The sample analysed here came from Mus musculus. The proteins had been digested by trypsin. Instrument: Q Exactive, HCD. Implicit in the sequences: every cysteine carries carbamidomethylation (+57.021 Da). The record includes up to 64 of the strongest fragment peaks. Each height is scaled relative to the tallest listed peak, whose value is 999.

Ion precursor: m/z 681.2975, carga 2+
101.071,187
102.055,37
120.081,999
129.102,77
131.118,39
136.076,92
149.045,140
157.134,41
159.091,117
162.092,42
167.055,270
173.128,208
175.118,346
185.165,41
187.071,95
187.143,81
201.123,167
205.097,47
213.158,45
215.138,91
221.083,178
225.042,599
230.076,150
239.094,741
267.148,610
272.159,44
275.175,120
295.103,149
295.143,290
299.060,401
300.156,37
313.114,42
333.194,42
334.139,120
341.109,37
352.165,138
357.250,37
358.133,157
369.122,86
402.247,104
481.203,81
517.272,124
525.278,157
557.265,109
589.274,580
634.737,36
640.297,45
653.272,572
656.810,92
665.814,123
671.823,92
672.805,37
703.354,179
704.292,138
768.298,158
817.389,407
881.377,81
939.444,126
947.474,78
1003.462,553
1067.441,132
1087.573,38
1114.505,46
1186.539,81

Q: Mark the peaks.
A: y1 +R (175.118) | y5 (653.272) | y6 +D (768.298) | y7 +I (881.377) | y9 +GE (1067.441) | b2 +FF (295.143) | b3 +G (352.165) | b4 +E (481.203) | y5-CH4SO (589.274) | y7-CH4SO (817.389) | a2 (267.148) | int. GEI (300.156) | int. FGE (334.139) | Imm-E (102.055) | Imm-F (120.081)

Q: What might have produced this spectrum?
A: FFGEIDPSM(+15.99)M(+15.99)R
Reliability: 99%

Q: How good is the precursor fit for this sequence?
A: Calc. m/z 681.2969, error +0.9 ppm.

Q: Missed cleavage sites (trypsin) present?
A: There are none.

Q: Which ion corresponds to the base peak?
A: mz=120.081; ion=Imm-F; description=the immonium ion of phenylalanine